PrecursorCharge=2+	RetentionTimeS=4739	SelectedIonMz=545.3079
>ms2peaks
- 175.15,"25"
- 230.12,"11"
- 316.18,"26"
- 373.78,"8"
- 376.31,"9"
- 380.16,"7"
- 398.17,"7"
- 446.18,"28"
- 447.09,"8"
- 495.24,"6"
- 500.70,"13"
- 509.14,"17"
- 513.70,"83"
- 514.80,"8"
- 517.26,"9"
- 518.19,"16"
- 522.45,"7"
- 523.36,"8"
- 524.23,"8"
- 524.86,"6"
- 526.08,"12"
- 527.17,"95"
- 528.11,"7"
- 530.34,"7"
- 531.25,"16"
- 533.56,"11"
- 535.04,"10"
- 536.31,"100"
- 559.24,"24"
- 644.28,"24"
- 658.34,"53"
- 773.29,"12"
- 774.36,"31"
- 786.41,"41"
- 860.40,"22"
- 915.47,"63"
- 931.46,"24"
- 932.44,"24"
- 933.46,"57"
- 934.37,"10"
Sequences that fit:
1. [+229.1629]-SEIVQER	0.98
PTMs: a TMT 6/10/11-plex tag on the N-terminus; Formula: C43[13C]4H81N12[15N]O16; Monoisotopic mass: 1088.6029 Da; Bonds covered: 6 of 6; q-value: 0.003; Protein match: 25-hydroxycholesterol 7-alpha-hydroxylase (Cyp7b1, Q63688); Protein's organism: Rattus norvegicus; Order not shown by the fragments: none
Annotated peaks:
* 175.15 = y1
* 644.28 = y5
* 773.29 = y6
* 446.18 = b2
* 559.24 = b3
* 658.34 = b4
* 786.41 = b5
* 915.47 = b6
* 531.25 = y4 or a3
* 536.31 = prec-H2O 2+
* 447.09 = b2 iso1

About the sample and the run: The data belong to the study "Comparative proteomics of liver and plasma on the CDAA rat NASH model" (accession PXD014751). Sampled organism(s): Rattus norvegicus. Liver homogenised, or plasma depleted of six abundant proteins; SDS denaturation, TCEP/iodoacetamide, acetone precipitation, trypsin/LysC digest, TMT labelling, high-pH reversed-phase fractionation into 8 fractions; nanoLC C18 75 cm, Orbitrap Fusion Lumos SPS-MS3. Experimental condition: strain: Han Wistar (RjHan:WI); time: 12 weeks on diet; diet: CDAA and CSAA animals mixed in one TMT plex. The peptides result from digestion with trypsin. Fragmentation was carried out by CID, with Orbitrap Fusion Lumos as the instrument. Fragments were measured at unit resolution, so match them within 0.5 m/z.